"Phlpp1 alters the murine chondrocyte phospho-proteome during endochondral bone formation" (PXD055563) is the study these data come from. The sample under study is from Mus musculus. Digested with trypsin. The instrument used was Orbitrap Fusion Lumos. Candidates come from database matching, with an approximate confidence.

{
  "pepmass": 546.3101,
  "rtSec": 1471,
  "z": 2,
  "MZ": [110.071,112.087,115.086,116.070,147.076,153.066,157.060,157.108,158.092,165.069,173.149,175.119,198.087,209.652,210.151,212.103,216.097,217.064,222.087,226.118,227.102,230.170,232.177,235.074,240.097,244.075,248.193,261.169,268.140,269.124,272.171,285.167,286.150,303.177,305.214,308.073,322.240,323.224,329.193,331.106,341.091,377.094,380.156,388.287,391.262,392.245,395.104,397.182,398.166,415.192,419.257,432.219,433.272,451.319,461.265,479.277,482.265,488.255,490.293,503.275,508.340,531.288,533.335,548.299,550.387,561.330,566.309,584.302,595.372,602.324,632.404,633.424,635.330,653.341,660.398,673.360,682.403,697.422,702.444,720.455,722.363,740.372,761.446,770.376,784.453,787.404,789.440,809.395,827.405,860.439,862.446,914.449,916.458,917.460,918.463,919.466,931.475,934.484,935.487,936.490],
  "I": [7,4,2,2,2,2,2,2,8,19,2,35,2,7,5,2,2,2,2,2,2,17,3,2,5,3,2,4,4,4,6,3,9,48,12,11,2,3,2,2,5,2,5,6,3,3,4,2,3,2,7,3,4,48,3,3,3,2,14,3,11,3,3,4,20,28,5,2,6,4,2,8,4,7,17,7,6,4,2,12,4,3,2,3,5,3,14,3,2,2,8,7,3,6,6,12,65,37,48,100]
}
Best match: [TMTpro]-NAAVEQR
Certainty: confident
Chemical formula: C39[13C]7H79N13[15N]2O15
Calculated mass: 1090.6056 Da
Precursor mass error: +0.1 ppm
Intensity explained: 26%
Bonds covered: 6 of 6
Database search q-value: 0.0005
Measured neutral mass: 1090.606 Da
Residues whose order the peaks leave open: none
Fragment ions: 175.119: y1; 303.177: y2; 432.219: y3; 531.288: y4; 602.324: y5; 673.360: y6; 419.257: b1; 490.293: b2; 561.330: b3; 660.398: b4; 789.440: b5; 157.108: y1-H2O; 158.092: y1-NH3; 285.167: y2-H2O; 286.150: y2-NH3; 415.192: y3-NH3; 391.262: a1; 533.335: a3; 632.404: a4; 761.446: a5; 112.087: immonium R-NH3; 305.214: tag ion